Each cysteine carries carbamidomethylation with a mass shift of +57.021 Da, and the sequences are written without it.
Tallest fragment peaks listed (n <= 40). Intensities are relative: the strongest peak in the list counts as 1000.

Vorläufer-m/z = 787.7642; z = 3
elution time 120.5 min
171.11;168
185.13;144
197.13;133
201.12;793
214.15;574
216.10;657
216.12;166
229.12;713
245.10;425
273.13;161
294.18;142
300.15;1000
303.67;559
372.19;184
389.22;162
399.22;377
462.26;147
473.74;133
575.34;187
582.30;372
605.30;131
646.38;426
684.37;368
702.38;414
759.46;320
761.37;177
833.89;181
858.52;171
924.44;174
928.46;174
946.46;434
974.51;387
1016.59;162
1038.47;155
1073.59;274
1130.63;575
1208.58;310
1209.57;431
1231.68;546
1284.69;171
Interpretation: QIFVVDPM[Oxidation]LATGGSAVLAIDSLK
Estimated probability: 99%
Runners-up: nothing close
Mods: oxidation on M8; Theoretical neutral mass: 2360.2661 Da; Matched intensity: 44%; Cleavages seen: 11 of 22; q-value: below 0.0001; Source protein: Uracil phosphoribosyltransferase (upp, Q8DST6); Observed mass: 2360.271 Da; Order not fixed by the main ion series: Q1-F3, V4-D6, P7-M8, L9-A10, S14-A15, D20-K23
Assigned peaks:
214.15	a2+
300.15	internal-AID
372.19	b3-NH3+
389.22	b3+
462.26	y4+
575.34	y5+
646.38	y6+
684.37	b6-H2O+
702.38	b6+
759.46	y7+
858.52	y8+
928.46	b8-H2O+
946.46	b8+
1016.59	y10+
1130.63	y12+
1231.68	y13+

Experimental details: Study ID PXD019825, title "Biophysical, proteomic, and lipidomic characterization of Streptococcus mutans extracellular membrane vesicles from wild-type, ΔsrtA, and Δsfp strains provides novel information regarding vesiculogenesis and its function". Origin (species): Streptococcus mutans serotype C. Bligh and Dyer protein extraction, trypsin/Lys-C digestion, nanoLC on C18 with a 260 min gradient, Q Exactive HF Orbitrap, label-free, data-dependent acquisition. Sample details: material: cytoplasmic membrane; medium: Terleckyj defined medium; genotype: wild type. Proteins were cut into peptides with trypsin. Analysis was carried out on Q Exactive HF.